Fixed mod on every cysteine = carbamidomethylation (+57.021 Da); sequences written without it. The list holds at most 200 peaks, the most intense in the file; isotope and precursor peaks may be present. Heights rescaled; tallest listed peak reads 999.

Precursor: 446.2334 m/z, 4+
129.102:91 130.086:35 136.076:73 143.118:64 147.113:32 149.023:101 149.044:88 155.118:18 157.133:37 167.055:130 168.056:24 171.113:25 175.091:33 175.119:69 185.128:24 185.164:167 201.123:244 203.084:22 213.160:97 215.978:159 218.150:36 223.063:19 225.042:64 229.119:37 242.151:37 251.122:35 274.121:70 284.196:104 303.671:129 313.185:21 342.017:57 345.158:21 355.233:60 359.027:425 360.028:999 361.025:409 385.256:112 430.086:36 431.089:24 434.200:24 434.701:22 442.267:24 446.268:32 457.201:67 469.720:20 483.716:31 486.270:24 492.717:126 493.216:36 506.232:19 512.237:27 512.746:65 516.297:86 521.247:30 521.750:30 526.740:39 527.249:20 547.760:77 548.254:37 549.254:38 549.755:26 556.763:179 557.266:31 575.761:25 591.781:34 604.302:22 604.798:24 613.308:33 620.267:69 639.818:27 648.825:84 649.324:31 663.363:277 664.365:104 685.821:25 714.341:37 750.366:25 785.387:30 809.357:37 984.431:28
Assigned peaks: y1 +K (147.113), y2 +A (218.150), y10 2+ (521.247), y11 2+ +A (556.763), y12 2+ +L (613.308), y13 2+ +A (648.825), y14 2+ +M (714.341), y16 2+ +AA (785.387), b2 +IV (213.160), b3 +A (284.196), b4 +A (355.233), b5 +M (486.270), y1-H2O (129.102), y1-NH3 (130.086), y2-NH3 (201.123), y4-NH3 (442.267), y10-H2O 2+ (512.237), y11-H2O 2+ (547.760), y11-NH3 2+ (548.254), y12-H2O 2+ (604.302), y12-NH3 2+ (604.798), y13-H2O 2+ (639.818), a2 (185.164), internal-VAA (242.151), internal-AAM (274.121), internal-QLA (313.185), internal-AAMA (345.158), y10 2+ 13C (521.750), y11 2+ 13C (557.266), y13 2+ 13C (649.324)
Call: IVAAMALAGSEASLQLAK plus a calcium ion in place of two protons (+37.947 Da), site not determined
Probability: 0.90
From protein: Aldehyde-alcohol dehydrogenase (adhE, A0AAX1K2M4); Position in protein: 45-62; Organism: Streptococcus mutans

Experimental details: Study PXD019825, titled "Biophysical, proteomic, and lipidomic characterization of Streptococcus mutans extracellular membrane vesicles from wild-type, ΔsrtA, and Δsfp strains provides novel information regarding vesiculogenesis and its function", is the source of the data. The material is from Streptococcus mutans serotype C. Experimental condition: material: cytoplasmic membrane; medium: Terleckyj defined medium; genotype: wild type. The proteins were cleaved with trypsin. Acquisition was done on Q Exactive HF.